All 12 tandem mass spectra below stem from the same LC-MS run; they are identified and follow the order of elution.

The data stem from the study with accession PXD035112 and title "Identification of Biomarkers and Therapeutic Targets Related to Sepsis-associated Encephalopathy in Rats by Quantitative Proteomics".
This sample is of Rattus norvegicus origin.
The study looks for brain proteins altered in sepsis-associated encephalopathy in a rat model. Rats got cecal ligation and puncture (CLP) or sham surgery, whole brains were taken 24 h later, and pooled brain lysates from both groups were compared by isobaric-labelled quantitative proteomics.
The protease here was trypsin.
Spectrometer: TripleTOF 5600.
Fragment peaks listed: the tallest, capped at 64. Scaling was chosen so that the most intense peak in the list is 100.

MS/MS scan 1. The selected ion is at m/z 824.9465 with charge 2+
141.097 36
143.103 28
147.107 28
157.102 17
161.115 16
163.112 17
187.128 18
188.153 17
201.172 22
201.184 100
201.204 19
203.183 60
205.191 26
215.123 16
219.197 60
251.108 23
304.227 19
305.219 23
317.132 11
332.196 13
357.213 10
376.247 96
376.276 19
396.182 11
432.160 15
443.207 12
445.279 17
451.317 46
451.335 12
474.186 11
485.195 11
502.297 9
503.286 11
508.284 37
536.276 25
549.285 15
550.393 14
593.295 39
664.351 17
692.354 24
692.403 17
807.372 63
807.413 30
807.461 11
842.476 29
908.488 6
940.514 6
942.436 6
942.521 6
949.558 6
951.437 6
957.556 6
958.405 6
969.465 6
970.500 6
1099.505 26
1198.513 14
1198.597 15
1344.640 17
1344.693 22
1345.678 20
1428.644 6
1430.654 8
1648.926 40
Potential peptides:
- (+304.21)-AC(+57.02)GVDYEVK(+304.21) | very high
Theoretical neutral mass: 1647.8752 Da; Intensity explained: 24%; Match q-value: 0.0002; Species: Rattus norvegicus; Order taken from the database: V4-D5, Y6-E7
Fragment assignments: y1 451.32 | y2 550.39 | y4 842.48 | b1 376.25 | b2 536.28 | b3 593.30 | b5 807.41 | b7 1099.51 | a2 508.28

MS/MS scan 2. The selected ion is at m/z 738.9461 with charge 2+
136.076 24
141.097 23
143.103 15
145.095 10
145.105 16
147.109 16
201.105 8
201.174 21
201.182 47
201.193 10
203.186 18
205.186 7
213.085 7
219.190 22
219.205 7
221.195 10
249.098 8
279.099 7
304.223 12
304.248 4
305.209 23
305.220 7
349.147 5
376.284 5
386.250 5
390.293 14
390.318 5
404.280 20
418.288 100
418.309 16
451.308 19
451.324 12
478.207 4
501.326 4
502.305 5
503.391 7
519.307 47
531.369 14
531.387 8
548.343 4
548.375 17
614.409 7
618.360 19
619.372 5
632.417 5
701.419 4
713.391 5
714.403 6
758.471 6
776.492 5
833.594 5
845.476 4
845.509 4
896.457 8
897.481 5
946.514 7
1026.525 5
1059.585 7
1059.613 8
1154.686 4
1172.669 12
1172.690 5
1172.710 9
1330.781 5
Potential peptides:
- (+304.21)-LLTGSSYK(+304.21) | high
Theoretical neutral mass: 1475.8809 Da; Intensity explained: 13%; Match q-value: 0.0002; Order taken from the database: G4-S5, S6-Y7
Fragment assignments: y1 451.32 | y3 701.42 | y5 845.48 | y6 946.51 | y7 1059.59 | b2 531.39 | b3 632.42 | b5 776.49 | b3-18 614.41 | b5-18 758.47 | b6-18 845.51 | a2 503.39 | Imm-Y 136.08

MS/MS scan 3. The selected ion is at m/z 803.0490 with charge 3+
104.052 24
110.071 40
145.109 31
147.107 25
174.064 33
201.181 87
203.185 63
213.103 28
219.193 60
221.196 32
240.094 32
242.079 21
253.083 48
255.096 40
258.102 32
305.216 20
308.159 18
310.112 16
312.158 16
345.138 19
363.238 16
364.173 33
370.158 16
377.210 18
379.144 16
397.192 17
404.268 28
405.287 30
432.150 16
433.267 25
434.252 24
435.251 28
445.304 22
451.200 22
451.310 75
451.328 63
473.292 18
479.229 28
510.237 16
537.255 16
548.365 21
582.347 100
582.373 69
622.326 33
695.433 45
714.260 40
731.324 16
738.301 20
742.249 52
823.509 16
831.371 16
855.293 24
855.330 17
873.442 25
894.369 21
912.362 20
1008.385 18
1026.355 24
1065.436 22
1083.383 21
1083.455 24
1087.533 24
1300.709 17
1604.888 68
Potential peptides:
- (+42.01)-MDGSGDHLGGGGPTSSEQIMK(+304.21) | high
Theoretical neutral mass: 2406.1098 Da; Intensity explained: 22%; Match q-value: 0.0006; Species: Rattus norvegicus; Order taken from the database: M1-H7, G10-E17
Fragment assignments: y1 451.31 | y2 582.35 | y3 695.43 | y4 823.51 | b7 742.25 | b8 855.33 | b9 912.36 | b11-18 1008.39 | int(GDH) 310.11 | int(SEQ) 345.14 | Imm-M 104.05 | Imm-H 110.07

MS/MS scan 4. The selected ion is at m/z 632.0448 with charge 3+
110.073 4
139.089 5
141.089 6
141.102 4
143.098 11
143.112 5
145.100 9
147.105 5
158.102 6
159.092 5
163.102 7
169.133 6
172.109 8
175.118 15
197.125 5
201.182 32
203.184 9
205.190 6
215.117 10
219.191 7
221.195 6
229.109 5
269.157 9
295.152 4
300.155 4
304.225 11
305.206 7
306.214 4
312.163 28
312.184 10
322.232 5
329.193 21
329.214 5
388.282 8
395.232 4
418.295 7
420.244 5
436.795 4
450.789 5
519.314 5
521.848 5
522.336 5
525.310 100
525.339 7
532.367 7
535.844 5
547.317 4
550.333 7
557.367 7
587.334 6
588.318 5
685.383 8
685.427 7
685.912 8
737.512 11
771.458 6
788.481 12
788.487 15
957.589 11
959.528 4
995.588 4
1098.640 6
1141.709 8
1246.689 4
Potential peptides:
- (+304.21)-K(+304.21)YGLALDPVPGR | very high
Theoretical neutral mass: 1893.1297 Da; Intensity explained: 39%; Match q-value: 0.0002; Species: Rattus norvegicus; Order taken from the database: L6-D7, P8-V9, P10-G11
Fragment assignments: y1 175.12 | y3 329.19 | y5 525.31 | b1 737.51 | b2(2+) 450.79 | b3 957.59 | b4(2+) 535.84 | b5 1141.71 | b7(2+) 685.43 | y2-17 215.12 | y3-17 312.16 | int(ALD) 300.16

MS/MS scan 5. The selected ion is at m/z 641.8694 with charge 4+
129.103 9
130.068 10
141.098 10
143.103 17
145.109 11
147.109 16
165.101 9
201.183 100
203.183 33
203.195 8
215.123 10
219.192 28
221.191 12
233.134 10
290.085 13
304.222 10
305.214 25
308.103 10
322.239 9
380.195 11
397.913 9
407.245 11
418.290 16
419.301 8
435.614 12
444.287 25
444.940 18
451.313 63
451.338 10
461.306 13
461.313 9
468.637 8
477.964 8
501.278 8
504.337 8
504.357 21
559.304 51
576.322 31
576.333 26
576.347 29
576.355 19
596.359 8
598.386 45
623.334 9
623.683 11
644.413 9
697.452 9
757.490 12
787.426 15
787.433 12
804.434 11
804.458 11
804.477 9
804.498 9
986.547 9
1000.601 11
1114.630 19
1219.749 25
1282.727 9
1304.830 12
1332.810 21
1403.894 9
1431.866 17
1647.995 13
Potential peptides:
- (+304.21)-RDPNK(+304.21)LVFC(+57.02)EVFK(+304.21) | very high
Theoretical neutral mass: 2563.4713 Da; Intensity explained: 33%; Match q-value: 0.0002; Order taken from the database: P3-N4, C9-E10
Fragment assignments: y1 451.31 | y2 598.39 | y3 697.45 | y5 986.55 | b1 461.31 | b2 576.35 | b4 787.43 | b5 1219.75 | b5(3+) 407.25 | b6 1332.81 | b6(3+) 444.94 | b7 1431.87 | b7(3+) 477.96 | b2-17 559.30 | a7 1403.89 | whole tag 305.21

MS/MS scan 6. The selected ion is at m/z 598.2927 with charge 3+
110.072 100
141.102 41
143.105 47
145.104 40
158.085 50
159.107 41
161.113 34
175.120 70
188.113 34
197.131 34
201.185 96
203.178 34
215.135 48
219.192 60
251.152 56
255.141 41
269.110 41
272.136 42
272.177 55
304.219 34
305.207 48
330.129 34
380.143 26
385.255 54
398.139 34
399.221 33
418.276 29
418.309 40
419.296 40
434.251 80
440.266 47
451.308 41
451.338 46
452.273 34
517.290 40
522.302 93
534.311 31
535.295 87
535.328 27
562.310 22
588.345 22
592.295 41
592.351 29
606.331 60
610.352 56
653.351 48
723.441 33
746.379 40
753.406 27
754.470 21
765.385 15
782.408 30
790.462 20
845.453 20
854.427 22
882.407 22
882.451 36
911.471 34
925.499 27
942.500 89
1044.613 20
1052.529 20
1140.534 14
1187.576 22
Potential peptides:
- (+304.21)-ETAFEEEMHLPR | very high
Theoretical neutral mass: 1791.8768 Da; Intensity explained: 28%; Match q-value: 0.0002; Order taken from the database: M8-H9, L10-P11
Fragment assignments: y1 175.12 | y3 385.26 | y5 653.35 | y6 782.41 | b1 434.25 | b2 535.30 | b3 606.33 | b4 753.41 | b5 882.45 | b7 1140.53 | y2-17 255.14 | y6-17 765.39 | b2-18 517.29 | p-18(3+) 592.30 | Imm-H 110.07

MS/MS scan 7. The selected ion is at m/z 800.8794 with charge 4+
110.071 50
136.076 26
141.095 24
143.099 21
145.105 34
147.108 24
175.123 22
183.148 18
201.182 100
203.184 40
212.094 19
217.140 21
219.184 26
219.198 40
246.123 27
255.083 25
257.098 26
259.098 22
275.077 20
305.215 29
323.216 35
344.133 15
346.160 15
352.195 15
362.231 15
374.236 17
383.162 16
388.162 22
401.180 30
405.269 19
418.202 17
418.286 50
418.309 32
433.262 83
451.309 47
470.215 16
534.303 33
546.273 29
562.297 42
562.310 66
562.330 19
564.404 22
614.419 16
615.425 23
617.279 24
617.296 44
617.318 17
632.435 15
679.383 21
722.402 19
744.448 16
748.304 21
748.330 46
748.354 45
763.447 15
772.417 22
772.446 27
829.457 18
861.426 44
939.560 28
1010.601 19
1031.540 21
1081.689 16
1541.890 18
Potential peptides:
- (+304.21)-QEPLGSDSEGVNC(+57.02)LAYDEAIMAQQDR | high
Theoretical neutral mass: 3199.4705 Da; Intensity explained: 28%; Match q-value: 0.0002; Species: Rattus norvegicus; Order taken from the database: P3-L4, S6-D7, S8-A19, Q24-R26
Fragment assignments: y3 418.20 | y4 546.27 | y5 617.30 | y6 748.33 | y7 861.43 | b1 433.26 | b2 562.31 | b4 772.45 | b5 829.46 | b7 1031.54 | y3-17 401.18 | a1 405.27 | a4 744.45 | int(NC(+57.02)L) 388.16 | Imm-Y 136.08

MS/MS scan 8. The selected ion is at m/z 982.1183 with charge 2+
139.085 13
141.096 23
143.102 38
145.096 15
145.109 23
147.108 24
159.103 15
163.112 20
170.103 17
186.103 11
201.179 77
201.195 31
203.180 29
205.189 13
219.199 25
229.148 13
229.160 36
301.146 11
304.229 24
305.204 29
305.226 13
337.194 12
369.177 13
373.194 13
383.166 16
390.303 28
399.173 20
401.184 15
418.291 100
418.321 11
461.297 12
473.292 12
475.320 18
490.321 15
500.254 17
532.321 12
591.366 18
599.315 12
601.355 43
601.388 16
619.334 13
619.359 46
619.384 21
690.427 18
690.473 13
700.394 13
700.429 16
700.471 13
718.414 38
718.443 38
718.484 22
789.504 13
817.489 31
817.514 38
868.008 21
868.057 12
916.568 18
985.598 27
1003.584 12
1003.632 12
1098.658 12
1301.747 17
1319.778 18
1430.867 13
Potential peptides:
- (+304.21)-LGGSVVVSLEGK(+304.21)PL | high
Theoretical neutral mass: 1962.1975 Da; Intensity explained: 26%; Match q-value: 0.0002; Species: Rattus norvegicus; Order taken from the database: G3-V5, S8-E10, G11-L14
Fragment assignments: y4 718.48 | b1 418.29 | b2 475.32 | b5 718.44 | b6 817.51 | b7 916.57 | y4-18 700.47 | b4-18 601.36 | b5-18 700.43 | b8-18 985.60 | a1 390.30

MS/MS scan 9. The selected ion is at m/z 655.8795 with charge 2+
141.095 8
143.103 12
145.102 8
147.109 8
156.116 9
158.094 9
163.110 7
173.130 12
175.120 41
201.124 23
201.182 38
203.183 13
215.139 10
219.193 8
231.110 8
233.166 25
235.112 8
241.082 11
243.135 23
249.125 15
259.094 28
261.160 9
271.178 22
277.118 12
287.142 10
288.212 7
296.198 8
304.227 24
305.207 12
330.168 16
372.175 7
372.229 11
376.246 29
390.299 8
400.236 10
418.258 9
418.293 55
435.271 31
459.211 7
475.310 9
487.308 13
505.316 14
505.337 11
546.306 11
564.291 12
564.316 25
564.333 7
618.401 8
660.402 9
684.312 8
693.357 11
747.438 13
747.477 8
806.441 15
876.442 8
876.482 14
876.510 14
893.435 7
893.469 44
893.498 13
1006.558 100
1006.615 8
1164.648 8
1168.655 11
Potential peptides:
- (+304.21)-LSLEEFIR | very high
Theoretical neutral mass: 1309.7549 Da; Intensity explained: 34%; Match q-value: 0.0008; Order taken from the database: F6-I7
Fragment assignments: y1 175.12 | y3 435.27 | y4 564.32 | y5 693.36 | y6 806.44 | y7 893.47 | b1 418.29 | b2 505.34 | b3 618.40 | b5 876.51 | y1-17 158.09 | y2-17 271.18 | y4-18 546.31 | y7-17 876.44 | a1 390.30 | int(SLE) 330.17 | int(LEE) 372.18 | int(SLEE) 459.21

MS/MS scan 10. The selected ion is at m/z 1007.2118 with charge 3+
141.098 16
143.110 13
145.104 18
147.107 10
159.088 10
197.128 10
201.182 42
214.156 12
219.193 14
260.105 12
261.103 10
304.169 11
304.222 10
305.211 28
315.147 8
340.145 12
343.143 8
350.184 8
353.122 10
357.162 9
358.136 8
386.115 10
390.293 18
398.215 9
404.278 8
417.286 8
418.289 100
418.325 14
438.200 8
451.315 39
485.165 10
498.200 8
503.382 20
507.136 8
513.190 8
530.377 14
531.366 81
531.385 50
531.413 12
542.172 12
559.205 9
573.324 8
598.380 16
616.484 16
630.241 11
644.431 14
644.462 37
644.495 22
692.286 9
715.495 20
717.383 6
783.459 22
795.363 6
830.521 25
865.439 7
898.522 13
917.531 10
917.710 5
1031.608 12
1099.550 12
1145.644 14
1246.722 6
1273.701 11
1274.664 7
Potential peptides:
- (+304.21)-ILIADSNNQC(+57.02)VQIFSNDGQFK(+304.21) | very high
Theoretical neutral mass: 3018.5694 Da; Intensity explained: 42%; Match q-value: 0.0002; Species: Rattus norvegicus; Order taken from the database: S6-N7, C10-F14, S15-D17, G18-Q19
Fragment assignments: y1 451.32 | y2 598.38 | y4 783.46 | y7 1099.55 | b1 418.29 | b2 531.39 | b3 644.46 | b4 715.50 | b5 830.52 | b7 1031.61 | b8 1145.64 | b9 1273.70 | y12-17(2+) 865.44 | a1 390.29 | a2 503.38 | whole tag 305.21

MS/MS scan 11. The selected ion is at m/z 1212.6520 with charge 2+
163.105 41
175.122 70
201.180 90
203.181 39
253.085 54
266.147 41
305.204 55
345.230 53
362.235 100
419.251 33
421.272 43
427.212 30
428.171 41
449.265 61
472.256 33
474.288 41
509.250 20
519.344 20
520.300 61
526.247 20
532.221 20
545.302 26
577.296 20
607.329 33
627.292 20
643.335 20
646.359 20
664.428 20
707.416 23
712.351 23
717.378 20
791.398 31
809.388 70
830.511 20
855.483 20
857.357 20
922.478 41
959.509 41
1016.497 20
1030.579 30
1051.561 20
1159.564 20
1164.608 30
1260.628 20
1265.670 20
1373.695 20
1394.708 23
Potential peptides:
- (+304.21)-GSASSDLELTEAELATAEAVR | very high
Theoretical neutral mass: 2423.2334 Da; Intensity explained: 46%; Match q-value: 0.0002; Order taken from the database: S5-D6, E8-L9, E13-L14, A17-E18, A19-V20
Fragment assignments: y1 175.12 | y3 345.23 | y5 545.30 | y6 646.36 | y7 717.38 | y9 959.51 | y12 1260.63 | b1 362.24 | b2 449.27 | b3 520.30 | b4 607.33 | b6 809.39 | b7 922.48 | b9 1164.61 | b10 1265.67 | b11 1394.71 | b6-18 791.40 | a2 421.27

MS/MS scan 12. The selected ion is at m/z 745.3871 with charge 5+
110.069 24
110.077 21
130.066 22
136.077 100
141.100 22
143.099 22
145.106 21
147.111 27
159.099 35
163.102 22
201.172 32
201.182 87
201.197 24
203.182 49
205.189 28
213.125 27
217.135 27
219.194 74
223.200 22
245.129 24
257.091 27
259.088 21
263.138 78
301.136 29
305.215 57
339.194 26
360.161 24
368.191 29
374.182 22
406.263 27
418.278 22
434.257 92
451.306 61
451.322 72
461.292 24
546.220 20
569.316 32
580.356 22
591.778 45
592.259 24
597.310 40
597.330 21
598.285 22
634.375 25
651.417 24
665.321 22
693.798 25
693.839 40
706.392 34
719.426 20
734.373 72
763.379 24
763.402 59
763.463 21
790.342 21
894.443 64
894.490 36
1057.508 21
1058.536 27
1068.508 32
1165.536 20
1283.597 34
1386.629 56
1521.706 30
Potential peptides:
- (+304.21)-EYHYGNNFGYIVAFK(+304.21)PFDGEEWK(+304.21) | high
Theoretical neutral mass: 3721.8973 Da; Intensity explained: 34%; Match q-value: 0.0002; Species: Rattus norvegicus; Order taken from the database: Y4-N6, Y10-W22
Fragment assignments: y1 451.32 | b1 434.26 | b2 597.31 | b3 734.37 | b6 1068.51 | b7(2+) 591.78 | b8(2+) 665.32 | b9 1386.63 | b7-17 1165.54 | a1 406.26 | a2 569.32 | a3 706.39 | int(PFDGE) 546.22 | int(AFK(+304.21)) 651.42 | Imm-H 110.07 | Imm-Y 136.08 | whole tag 305.22